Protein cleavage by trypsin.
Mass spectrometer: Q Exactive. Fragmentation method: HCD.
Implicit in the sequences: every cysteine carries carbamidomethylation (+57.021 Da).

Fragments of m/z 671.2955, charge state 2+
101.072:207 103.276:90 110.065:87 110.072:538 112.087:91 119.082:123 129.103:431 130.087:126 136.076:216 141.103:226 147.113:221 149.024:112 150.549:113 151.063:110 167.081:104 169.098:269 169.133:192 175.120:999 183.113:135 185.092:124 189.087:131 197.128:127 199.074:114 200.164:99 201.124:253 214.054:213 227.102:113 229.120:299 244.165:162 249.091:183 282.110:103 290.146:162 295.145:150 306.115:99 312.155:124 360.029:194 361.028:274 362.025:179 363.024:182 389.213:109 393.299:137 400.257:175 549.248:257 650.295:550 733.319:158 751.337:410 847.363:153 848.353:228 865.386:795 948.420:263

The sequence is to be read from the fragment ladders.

The precursor at m/z 671.2955 with charge 2+ has a neutral mass of 1340.576 Da.

For the y series, read from the C-terminus and start from water plus a proton (19.018):
y1 175.120: +156.102 = R
y2 290.146: +115.026 = D
y3 389.213: +99.067 = V
y4 549.248: +160.035 = C(+57.02)
y5 650.295: +101.047 = T
y6 751.337: +101.042 = T
y7 865.386: +114.049 = N
Difference between MH+ and the last y ion: 476.20 = a gap, not read here

Sequence with mass gaps: <476.20>NTTCVDR.

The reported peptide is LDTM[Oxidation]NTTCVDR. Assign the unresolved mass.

476.20: LDTM[Oxidation], 476.194 by calculation
The whole peptide comes to 1340.570 Da, against 1340.576 measured.

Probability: 0.99
Ions assigned: y1 (175.120), y2 (290.146), y3 (389.213), y4 (549.248), y5 (650.295), y6 (751.337), y7 (865.386), b2 (229.120), y7-NH3 (848.353), y8-CH4SO (948.420), b3-H2O (312.155), a2 (201.124), internal-TM[Oxidation] (249.091), immonium R-NH3 (112.087)